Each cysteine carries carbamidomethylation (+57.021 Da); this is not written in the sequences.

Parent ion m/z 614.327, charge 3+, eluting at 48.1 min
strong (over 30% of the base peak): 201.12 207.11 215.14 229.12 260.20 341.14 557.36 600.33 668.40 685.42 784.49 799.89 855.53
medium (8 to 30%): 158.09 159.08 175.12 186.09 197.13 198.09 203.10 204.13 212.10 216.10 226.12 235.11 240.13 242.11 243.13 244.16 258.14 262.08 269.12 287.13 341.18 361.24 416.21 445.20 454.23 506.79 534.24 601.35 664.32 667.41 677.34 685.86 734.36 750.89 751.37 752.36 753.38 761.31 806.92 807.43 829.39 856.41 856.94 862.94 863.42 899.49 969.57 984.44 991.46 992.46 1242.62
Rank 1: VELEKDDLGNKPQDIK
ID confidence: 90%
Mods: none
Elemental formula: C79H133N21O29
Share of listed intensity explained: 26%
Cleavages seen: 7 of 15
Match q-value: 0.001
Precursor neutral mass: 1839.959 Da
Order taken from the database: V1-E2, L3-E4, G9-K11, P12-D14, I15-K16
Labelled peaks:
ion	m/z
a2	201.12
b2	229.12
y5	600.33
y2	260.20
int. PQD	341.14
y14++	806.92
y8	899.49
y12++	685.86
int. PQDI	454.23
y9++	506.79
b7	829.39
y15-NH3++	862.94
y11	1242.62

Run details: The peptides result from digestion with trypsin. Acquired on Q Exactive.